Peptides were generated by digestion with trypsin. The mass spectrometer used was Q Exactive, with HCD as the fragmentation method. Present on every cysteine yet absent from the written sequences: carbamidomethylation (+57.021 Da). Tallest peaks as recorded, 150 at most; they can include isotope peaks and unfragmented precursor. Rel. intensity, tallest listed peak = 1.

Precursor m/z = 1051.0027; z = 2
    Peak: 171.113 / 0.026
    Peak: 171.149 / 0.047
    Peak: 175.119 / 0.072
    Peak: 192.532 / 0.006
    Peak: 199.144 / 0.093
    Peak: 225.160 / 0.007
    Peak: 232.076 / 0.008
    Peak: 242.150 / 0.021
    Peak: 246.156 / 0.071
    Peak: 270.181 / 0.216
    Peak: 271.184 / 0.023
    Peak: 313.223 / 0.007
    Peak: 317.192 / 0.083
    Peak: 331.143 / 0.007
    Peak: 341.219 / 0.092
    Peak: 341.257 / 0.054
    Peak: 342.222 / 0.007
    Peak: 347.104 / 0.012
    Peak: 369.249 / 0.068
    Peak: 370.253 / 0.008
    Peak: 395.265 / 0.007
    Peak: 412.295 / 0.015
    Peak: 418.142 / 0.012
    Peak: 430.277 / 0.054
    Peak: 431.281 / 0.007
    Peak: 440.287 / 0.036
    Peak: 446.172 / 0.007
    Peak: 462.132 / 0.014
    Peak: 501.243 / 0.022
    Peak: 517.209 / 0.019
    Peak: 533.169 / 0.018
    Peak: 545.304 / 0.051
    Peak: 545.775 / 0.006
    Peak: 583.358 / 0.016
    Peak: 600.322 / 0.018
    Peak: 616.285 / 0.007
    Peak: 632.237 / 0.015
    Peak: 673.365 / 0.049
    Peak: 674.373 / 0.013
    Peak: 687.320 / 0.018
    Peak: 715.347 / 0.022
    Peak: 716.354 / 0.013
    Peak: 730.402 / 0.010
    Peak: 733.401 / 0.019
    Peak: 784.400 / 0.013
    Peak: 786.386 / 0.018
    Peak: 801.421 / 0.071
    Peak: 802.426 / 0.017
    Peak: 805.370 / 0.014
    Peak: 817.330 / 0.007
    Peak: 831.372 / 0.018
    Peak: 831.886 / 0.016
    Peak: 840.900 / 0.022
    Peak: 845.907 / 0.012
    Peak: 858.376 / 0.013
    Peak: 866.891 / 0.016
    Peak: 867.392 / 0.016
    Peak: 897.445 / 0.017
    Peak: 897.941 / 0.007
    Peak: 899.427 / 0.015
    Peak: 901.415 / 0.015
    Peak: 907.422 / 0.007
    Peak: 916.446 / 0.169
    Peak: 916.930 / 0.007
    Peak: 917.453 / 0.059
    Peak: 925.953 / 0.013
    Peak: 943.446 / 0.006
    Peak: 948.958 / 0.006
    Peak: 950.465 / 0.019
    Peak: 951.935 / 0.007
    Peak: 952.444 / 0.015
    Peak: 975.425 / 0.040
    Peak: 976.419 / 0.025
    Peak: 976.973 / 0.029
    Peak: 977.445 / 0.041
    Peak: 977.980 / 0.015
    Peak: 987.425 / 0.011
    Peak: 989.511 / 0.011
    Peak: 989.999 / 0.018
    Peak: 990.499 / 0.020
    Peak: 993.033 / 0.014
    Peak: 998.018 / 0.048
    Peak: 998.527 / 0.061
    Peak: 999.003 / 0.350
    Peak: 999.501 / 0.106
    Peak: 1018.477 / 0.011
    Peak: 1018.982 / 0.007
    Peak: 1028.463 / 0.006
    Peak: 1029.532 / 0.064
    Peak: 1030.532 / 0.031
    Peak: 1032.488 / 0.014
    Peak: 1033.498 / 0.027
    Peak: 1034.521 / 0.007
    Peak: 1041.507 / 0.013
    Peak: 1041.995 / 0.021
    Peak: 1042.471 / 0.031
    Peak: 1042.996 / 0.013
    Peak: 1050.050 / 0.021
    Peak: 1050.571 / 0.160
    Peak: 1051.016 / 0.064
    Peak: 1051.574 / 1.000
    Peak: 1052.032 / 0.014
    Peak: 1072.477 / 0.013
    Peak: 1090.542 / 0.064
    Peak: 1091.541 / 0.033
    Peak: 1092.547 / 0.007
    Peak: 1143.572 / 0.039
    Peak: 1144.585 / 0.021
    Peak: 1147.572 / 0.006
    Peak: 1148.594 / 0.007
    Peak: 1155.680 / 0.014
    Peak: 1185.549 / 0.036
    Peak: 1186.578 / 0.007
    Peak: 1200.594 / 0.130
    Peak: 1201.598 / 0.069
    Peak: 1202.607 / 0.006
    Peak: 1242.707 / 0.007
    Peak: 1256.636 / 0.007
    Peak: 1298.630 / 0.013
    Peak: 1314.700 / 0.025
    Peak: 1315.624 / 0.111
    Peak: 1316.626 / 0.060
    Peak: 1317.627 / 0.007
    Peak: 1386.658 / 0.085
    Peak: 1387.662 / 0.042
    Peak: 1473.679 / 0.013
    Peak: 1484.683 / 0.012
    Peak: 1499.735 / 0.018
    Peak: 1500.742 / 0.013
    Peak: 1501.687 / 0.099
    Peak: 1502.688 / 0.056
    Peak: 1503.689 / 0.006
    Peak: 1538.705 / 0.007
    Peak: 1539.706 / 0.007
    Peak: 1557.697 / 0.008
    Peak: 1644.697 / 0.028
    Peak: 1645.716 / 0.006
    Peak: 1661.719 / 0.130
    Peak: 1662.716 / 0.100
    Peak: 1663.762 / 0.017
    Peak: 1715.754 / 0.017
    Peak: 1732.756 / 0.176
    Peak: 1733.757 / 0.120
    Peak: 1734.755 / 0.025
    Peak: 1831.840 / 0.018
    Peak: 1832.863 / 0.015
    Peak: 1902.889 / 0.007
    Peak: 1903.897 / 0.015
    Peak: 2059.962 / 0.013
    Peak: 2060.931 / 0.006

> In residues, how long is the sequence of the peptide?
Residues: 20.

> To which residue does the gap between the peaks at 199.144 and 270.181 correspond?
Here the gap is 71.037, a match for alanine (A) with its residue mass of 71.037.

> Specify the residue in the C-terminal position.
R (arginine).

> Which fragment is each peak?
175.119 -> y1 +R, 246.156 -> y2 +A, 317.192 -> y3 +A, 430.277 -> y4 +L, 545.304 -> y5 +D, 673.365 -> y6 +Q, 801.421 -> y7 +Q, 916.446 -> y8 +D, 1029.532 -> y9 +I, 1143.572 -> y10 +N, 1200.594 -> y11 +G, 1315.624 -> y12 +D, 1386.658 -> y13 +A, 1501.687 -> y14 +D, 1661.719 -> y15 +C, 1732.756 -> y16 +A, 866.891 -> y16²⁺, 1831.840 -> y17 +V, 951.935 -> y18²⁺ +A, 199.144 -> b2 +VV, 270.181 -> b3 +A, 369.249 -> b4 +V, 440.287 -> b5 +A, 600.322 -> b6 +C, 715.347 -> b7 +D, 786.386 -> b8 +A, 901.415 -> b9 +D, 1072.477 -> b11 +GN, 1185.549 -> b12 +I, 784.400 -> y7-NH3, 899.427 -> y8-NH3, 1644.697 -> y15-NH3, 858.376 -> y16-NH3²⁺, 1538.705 -> b15-H2O, 171.149 -> a2, 341.257 -> a4, 412.295 -> a5, 1041.995 -> precursor-H2O²⁺, 171.113 -> int VA, 232.076 -> int AC, 242.150 -> int AVA, 331.143 -> int VAC, 341.219 -> int VAVA, 347.104 -> int ACD, 418.142 -> int ACDA, 446.172 -> int VACD, 462.132 -> int CDAD, 271.184 -> b3 isotope, 342.222 -> int VAVA isotope, 370.253 -> b4 isotope, 431.281 -> y4 isotope, 674.373 -> y6 isotope, 716.354 -> b7 isotope, 802.426 -> y7 isotope, 867.392 -> y16²⁺ isotope, 917.453 -> y8 isotope, 952.444 -> y18²⁺ isotope, 1030.532 -> y9 isotope, 1144.585 -> y10 isotope, 1201.598 -> y11 isotope, 1202.607 -> y11 2nd isotope, 1316.626 -> y12 isotope, 1317.627 -> y12 2nd isotope, 1387.662 -> y13 isotope, 1502.688 -> y14 isotope, 1503.689 -> y14 2nd isotope, 1539.706 -> b15-H2O isotope, 1662.716 -> y15 isotope, 1733.757 -> y16 isotope, 1734.755 -> y16 2nd isotope

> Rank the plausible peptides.
1. VVAVACDADGNIDQQDLAAR, 0.99

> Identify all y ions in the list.
y1, y2, y3, y4, y5, y6, y7, y8, y9, y10, y11, y12, y13, y14, y15, y16, y17 and y18.

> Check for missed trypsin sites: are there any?
Missed cleavages: none.